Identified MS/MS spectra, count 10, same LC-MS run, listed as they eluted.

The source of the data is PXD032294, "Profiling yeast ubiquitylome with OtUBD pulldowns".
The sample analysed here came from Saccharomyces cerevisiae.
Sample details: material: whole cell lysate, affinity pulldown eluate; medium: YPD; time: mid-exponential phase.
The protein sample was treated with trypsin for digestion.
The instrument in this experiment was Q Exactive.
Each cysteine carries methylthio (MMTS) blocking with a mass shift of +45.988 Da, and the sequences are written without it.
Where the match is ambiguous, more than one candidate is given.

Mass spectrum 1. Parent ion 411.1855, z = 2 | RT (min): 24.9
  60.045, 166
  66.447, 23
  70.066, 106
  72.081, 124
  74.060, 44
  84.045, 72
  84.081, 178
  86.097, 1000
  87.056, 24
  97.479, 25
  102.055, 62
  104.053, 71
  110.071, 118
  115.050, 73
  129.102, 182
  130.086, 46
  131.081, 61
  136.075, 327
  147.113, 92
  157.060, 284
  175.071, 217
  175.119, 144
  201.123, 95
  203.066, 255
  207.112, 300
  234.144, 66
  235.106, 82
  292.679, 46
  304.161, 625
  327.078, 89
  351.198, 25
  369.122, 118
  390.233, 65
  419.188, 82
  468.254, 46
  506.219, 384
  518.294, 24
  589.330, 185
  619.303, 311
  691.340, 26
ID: SDLSDER (near certain, 99%)
Fragment assignments: L/I immonium (86.097), y2+ (304.161), y4+ (506.219), y5+ (619.303), b2+ (203.066), a2+ (175.071), a1+ (60.045), y1+ (175.119), int(LS) (201.123), y3+ (419.188), E-H2O immonium (84.045), E immonium (102.055)

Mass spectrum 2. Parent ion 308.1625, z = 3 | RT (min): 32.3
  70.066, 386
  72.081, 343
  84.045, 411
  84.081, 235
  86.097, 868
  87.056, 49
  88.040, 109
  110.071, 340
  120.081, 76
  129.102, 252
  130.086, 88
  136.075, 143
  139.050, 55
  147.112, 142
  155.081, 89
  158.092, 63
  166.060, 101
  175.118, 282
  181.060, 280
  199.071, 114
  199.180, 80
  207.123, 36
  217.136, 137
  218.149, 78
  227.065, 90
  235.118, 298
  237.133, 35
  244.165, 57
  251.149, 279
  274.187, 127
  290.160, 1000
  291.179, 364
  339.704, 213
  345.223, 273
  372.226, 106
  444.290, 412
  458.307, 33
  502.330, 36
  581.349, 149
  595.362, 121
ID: EDPHVAVR (near certain, 99%)
Fragment assignments: y4+ (444.290), E-H2O immonium (84.045), P immonium (70.066), y5++ (291.179), V immonium (72.081), H immonium (110.071), y1+ (175.118), y3+ (345.223), y6++ (339.704), y5+ (581.349), y2+ (274.187), D immonium (88.040), b2-H2O+ (227.065), y1-NH3+ (158.092)

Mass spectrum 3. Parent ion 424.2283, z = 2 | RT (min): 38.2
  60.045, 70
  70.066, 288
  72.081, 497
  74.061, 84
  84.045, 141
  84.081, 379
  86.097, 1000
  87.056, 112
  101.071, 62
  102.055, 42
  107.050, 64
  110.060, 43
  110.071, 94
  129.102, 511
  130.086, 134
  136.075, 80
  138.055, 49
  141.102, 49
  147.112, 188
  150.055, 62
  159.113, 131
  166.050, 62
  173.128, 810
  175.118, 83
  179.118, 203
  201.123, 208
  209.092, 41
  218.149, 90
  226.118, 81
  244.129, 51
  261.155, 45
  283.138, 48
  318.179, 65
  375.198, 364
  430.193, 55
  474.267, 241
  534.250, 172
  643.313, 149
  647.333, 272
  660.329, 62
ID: SIISNDAK (near certain, 98%)
Fragment assignments: L/I immonium (86.097), a2+ (173.128), y1-H2O+ (129.102), K-NH3 immonium (84.081), y6+ (647.333), b2+ (201.123), y1+ (147.112), y5+ (534.250), y1-NH3+ (130.086), N immonium (87.056), y2+ (218.149), a1+ (60.045), y4-NH3+ (430.193)

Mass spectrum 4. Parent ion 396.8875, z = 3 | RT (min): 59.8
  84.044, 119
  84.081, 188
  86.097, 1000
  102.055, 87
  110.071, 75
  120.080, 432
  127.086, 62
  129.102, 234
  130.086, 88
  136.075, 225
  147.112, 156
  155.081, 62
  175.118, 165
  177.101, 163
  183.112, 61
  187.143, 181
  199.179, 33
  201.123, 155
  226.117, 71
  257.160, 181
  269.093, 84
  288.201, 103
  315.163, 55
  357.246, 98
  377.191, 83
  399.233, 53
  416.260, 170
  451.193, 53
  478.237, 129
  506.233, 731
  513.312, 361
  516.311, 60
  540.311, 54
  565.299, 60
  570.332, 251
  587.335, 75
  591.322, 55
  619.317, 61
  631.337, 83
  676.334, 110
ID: RYGELGPQIR (near certain, 99%)
Fragment assignments: L/I immonium (86.097), b4+ (506.233), y4+ (513.312), y5+ (570.332), Y immonium (136.075), y4++ (257.160), y3+ (416.260), y1+ (175.118), a4+ (478.237), E-H2O immonium (84.044), b6+ (676.334), y2+ (288.201), E immonium (102.055), b3+ (377.191), int(PQ) (226.117), int(GP-CO) (127.086), int(GP) (155.081), b5+ (619.317), a5+ (591.322), y3-NH3+ (399.233)

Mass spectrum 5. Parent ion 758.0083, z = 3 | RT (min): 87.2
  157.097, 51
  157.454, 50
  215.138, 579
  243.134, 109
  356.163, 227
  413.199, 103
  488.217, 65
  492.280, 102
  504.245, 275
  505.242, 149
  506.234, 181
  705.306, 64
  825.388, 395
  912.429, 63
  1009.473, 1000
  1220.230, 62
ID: EIMATTTDDDGIPSPSHPMEK (very likely, 90%)
Fragment assignments: y9+ (1009.473), a2+ (215.138), y7+ (825.388), y4+ (504.245), b3-H2O+ (356.163), int(PSPSH) (506.234), y9++ (505.242), b2+ (243.134), y7++ (413.199), y8+ (912.429)

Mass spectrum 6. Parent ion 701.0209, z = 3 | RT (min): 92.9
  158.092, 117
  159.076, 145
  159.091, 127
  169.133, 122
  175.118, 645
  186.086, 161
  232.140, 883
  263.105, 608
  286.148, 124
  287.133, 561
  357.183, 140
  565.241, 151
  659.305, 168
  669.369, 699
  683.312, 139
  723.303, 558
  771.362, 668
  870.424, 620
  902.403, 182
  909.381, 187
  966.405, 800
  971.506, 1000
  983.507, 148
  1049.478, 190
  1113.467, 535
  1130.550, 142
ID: RAEGEIDVLM[Oxidation]PGYTHLQR (very likely, 90%)
Fragment assignments: y8+ (971.506), b7+ (771.362), y1+ (175.118), b8+ (870.424), b9+ (983.507), b10+ (1130.550), b3+ (357.183), y2-NH3+ (286.148), y1-NH3+ (158.092)

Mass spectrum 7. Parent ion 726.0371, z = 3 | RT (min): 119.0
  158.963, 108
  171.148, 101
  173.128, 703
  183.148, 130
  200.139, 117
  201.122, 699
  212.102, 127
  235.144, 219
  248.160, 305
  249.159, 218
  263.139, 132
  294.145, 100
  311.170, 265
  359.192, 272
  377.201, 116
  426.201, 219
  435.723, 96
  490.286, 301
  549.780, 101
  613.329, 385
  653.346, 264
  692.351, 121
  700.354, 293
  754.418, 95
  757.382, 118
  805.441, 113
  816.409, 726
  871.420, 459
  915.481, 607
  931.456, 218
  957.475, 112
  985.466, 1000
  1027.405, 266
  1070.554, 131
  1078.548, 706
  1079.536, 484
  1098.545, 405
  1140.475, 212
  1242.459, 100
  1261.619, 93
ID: LRDEVSGNNLYVYYIETK (near certain, 99%)
Fragment assignments: b9+ (985.466), y6+ (816.409), y8+ (1078.548), y7+ (915.481), b8+ (871.420), b10+ (1098.545), b5+ (613.329), y2+ (248.160), y4+ (490.286), b6+ (700.354), y3-H2O+ (359.192), y5+ (653.346), int(YV-CO) (235.144), int(YVY) (426.201), int(YV) (263.139), a10+ (1070.554), b7+ (757.382), y3+ (377.201), a9+ (957.475), b10++ (549.780), b11+ (1261.619)

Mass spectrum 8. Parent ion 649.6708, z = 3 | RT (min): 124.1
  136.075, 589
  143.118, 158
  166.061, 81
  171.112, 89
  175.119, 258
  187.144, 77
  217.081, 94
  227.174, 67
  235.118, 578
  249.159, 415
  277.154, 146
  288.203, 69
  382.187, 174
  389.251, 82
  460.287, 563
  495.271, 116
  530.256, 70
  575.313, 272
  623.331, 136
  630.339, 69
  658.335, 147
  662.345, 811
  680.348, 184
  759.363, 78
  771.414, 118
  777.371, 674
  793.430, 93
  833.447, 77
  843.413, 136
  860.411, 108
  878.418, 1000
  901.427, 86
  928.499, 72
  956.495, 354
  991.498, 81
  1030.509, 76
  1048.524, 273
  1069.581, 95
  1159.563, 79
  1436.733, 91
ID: IYPHFIQGLTDSDATLR (near certain, 99%)
Fragment assignments: y8+ (878.418), y6+ (662.345), y7+ (777.371), Y immonium (136.075), int(PH) (235.118), y4+ (460.287), a2+ (249.159), b8+ (956.495), y10+ (1048.524), y5+ (575.313), y1+ (175.119), int(PHFIQG) (680.348), int(PHF) (382.187), int(GL-CO) (143.118), b5+ (658.335), b2+ (277.154), int(PHFIQ) (623.331), b6+ (771.414), int(PHFI) (495.271), y8-H2O+ (860.411), b9+ (1069.581), int(TD) (217.081), y13+ (1436.733), int(GL) (171.112), y3+ (389.251), y9+ (991.498), y11-NH3+ (1159.563), y7-H2O+ (759.363), y10-H2O+ (1030.509), a8+ (928.499), y2+ (288.203), a5+ (630.339)

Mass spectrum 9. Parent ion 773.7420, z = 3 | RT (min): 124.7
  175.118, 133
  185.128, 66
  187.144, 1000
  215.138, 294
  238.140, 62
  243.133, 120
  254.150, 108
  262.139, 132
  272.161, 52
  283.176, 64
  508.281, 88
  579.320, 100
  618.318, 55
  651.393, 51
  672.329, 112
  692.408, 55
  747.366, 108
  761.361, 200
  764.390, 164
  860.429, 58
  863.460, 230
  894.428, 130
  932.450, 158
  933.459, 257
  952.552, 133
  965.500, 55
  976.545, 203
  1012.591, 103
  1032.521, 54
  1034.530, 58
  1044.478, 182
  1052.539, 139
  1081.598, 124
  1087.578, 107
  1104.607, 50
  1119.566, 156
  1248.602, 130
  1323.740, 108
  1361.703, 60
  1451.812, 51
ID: KAEHIISGESYQLVQQFVDK (very likely, 90%)
Fragment assignments: y7+ (863.460), y8+ (976.545), y6+ (764.390), b10+ (1052.539), y2+ (262.139), b12++ (672.329), y6-NH3+ (747.366), y9-NH3+ (1087.578), b5+ (579.320), y4+ (508.281), b10-H2O+ (1034.530), b9+ (965.500), y5-H2O+ (618.318), b6+ (692.408), y9+ (1104.607)

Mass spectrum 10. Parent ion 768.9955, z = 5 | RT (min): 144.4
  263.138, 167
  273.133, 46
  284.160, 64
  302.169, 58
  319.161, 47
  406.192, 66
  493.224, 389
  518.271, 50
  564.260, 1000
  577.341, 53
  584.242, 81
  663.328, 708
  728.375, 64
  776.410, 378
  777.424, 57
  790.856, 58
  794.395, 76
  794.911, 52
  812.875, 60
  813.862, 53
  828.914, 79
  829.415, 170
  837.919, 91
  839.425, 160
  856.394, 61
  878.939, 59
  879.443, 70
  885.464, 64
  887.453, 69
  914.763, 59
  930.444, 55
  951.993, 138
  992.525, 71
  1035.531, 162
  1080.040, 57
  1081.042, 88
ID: WSQIAVHAVHSASVNSVQWAPHEYGPLLLVASSDGK (very likely, 90%)
Fragment assignments: y6+ (564.260), y7+ (663.328), y5+ (493.224), y8+ (776.410), b16++ (837.919), int(PHEYG) (584.242), b16-H2O++ (828.914), b15++ (794.395), b9+ (992.525), b17-NH3++ iso1 (879.443), b17++ (887.453), y4+ (406.192), b14-H2O++ (728.375), b17-NH3++ (878.939), b20++ (1080.040), y3+ (319.161)